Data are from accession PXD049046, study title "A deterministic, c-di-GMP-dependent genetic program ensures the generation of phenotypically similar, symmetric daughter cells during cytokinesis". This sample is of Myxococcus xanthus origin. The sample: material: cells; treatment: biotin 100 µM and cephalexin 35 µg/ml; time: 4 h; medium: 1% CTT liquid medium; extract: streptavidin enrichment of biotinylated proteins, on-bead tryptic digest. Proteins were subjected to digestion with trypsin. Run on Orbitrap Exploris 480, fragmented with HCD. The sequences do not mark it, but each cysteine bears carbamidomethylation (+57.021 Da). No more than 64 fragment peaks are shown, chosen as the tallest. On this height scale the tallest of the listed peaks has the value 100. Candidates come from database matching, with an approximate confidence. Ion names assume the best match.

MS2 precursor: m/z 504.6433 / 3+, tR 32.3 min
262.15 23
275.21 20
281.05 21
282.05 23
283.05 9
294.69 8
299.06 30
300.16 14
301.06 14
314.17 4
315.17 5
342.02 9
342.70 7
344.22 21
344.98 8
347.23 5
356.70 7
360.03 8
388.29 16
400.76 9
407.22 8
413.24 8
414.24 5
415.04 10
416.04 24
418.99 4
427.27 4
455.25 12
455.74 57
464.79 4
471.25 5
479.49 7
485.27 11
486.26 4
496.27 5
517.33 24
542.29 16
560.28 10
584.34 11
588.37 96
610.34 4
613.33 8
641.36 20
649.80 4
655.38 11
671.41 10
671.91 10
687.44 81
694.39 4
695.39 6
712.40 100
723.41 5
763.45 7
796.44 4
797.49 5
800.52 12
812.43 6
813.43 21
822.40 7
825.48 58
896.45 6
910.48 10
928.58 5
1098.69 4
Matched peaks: y2 +KK (275.21); y3 +L (388.29); y4 +E (517.33); y5 +A (588.37); y5(2+) (294.69); y6 +V (687.44); y6(2+) (344.22); y7 +I (800.52); y7(2+) (400.76); y9 +GA (928.58); y9(2+) (464.79); y11 +AV (1098.69); y13(2+) +DK (671.41); b4 (414.24); b5 +A (485.27); b6 +V (584.34); b7 +G (641.36); b8 +A (712.40); b8(2+) (356.70); b9 +I (825.48); b9(2+) (413.24); b8-18 (694.39); VAE internal (300.16); AEL internal (314.17); DKA internal (315.17); y13(2+)+i (671.91)
Suggested sequence: GIDKAVGAIVAELKK (confident)
Monoisotopic mass: 1510.9083 Da
Mass error: -0.1 ppm
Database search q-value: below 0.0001
From protein: Chaperonin GroEL 2 (groEL2, Q1D2S1)
Taxon: Myxococcus xanthus
Measured neutral mass: 1510.908 Da